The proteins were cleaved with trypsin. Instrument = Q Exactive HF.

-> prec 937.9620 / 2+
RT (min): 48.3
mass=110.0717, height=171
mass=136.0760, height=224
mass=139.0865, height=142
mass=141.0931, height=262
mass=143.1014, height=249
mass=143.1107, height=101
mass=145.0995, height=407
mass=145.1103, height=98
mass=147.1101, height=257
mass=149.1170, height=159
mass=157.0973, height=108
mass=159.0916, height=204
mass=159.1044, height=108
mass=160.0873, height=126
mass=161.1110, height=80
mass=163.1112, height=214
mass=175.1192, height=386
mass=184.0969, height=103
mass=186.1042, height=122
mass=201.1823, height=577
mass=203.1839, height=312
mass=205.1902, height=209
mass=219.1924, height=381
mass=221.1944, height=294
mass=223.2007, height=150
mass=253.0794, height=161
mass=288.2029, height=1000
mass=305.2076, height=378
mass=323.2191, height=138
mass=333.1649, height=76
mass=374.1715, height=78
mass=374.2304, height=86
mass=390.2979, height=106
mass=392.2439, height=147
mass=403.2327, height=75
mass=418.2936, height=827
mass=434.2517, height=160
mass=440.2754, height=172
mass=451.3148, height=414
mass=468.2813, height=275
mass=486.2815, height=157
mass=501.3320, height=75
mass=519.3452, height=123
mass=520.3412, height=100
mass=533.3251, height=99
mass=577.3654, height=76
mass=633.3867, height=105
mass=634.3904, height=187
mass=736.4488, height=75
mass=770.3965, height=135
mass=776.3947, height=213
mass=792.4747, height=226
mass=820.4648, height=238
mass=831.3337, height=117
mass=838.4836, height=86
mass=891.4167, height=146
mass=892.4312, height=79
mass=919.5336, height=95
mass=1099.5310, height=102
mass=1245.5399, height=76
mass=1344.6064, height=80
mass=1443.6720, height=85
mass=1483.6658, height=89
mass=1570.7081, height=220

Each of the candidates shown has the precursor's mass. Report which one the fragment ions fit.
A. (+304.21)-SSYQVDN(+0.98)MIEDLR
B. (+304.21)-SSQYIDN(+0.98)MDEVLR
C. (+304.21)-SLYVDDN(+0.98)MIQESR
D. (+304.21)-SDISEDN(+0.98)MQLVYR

Option A. Series b and y, matched ions: 9 for A, 5 for B, 3 for C and 3 for D.

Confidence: secure, 99%
Ions assigned: 288.2029 y2, 175.1192 y1, 136.0760 imm Y, 1570.7081 b11-NH3, 776.3947 y6, 392.2439 b1, 891.4167 y7, 770.3965 b4, 1099.5310 b7, 1483.6658 y12, 374.1715 internal MIE, 403.2327 y3